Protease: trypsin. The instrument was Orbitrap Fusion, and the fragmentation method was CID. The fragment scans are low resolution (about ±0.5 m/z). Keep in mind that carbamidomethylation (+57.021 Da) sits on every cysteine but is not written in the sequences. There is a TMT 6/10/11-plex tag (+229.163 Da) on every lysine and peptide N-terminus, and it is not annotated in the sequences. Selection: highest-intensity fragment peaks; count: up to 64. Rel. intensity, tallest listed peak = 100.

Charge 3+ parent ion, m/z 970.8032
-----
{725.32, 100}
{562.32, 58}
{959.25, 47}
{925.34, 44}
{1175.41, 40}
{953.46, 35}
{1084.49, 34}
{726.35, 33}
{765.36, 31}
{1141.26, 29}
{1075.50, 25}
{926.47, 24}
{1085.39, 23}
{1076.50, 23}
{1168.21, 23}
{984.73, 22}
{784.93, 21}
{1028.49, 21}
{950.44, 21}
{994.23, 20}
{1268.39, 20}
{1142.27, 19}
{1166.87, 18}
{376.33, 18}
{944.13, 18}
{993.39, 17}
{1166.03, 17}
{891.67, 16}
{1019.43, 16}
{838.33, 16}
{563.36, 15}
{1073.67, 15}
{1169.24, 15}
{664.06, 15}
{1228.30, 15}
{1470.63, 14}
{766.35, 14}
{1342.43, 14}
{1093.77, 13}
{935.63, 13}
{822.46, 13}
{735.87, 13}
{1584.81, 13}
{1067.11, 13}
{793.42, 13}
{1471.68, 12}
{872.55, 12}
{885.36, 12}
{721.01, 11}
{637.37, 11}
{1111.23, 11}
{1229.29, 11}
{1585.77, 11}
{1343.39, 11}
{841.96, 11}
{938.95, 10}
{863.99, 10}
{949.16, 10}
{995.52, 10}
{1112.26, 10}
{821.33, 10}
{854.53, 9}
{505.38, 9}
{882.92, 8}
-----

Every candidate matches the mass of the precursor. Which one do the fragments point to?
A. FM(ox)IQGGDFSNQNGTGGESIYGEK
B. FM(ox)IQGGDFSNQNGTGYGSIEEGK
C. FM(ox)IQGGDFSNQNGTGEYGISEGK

The peptide is FM(ox)IQGGDFSNQNGTGGESIYGEK (A). The counts of b and y ions that match are 24 for A, 21 for B and 20 for C.

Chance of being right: 0.99
Assigned peaks: 376.33 [y1], 505.38 [y2], 562.32 [y3], 563.36 [y3 M+1], 637.37 [b3], 664.06 [y11++], 721.01 [y12++], 725.32 [y4], 726.35 [y4 M+1], 735.87 [b11++], 765.36 [b4], 766.35 [b4 M+1], 784.93 [y13++], 821.33 [b13++ or y5-NH3], 822.46 [b5], 838.33 [y5], 841.96 [y14++], 885.36 [y15++], 925.34 [y6], 926.47 [y6 M+1], 959.25 [y16++], 993.39 [b17++], 994.23 [b7], 1073.67 [y19++], 1084.49 [b19-H2O++], 1093.77 [b19++], 1111.23 [y8], 1112.26 [y8 M+1], 1141.26 [b8], 1142.27 [b8 M+1], 1166.03 [b20-H2O++], 1175.41 [b20++], 1228.30 [b9], 1229.29 [b9 M+1], 1268.39 [b22++], 1342.43 [b10], 1343.39 [b10 M+1], 1470.63 [b11], 1471.68 [b11 M+1], 1584.81 [b12], 1585.77 [b12 M+1]